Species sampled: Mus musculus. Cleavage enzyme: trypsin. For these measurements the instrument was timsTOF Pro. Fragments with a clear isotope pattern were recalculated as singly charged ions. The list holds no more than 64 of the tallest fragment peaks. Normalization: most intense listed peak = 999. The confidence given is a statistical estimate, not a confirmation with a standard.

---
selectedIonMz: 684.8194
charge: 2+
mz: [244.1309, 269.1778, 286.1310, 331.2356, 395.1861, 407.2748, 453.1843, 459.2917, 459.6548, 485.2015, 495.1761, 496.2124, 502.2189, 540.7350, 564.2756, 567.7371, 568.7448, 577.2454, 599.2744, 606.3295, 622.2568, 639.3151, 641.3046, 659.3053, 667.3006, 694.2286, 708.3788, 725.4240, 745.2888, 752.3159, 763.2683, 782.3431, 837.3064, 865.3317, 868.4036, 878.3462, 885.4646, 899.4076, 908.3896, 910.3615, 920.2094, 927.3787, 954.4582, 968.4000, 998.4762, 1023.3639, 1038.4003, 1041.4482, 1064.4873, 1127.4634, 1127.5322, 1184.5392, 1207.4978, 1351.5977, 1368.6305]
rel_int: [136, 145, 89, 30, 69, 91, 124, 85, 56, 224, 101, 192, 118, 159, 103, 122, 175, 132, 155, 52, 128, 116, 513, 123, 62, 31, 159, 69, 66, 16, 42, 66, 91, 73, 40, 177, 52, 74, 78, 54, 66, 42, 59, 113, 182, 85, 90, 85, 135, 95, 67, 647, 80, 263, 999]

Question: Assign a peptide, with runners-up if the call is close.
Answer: SPGENC(+57.02)QHQLAK (99%)

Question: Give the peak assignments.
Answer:
331.2356	y3
459.2917	y4
998.4762	y8
1127.5322	y9
564.2756	y9^2
1184.5392	y10
641.3046	y11^2
485.2015	b5
910.3615	b8
1038.4003	b9
567.7371	b10-NH3^2
1368.6305	precursor

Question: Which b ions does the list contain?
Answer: b5, b8 and b9.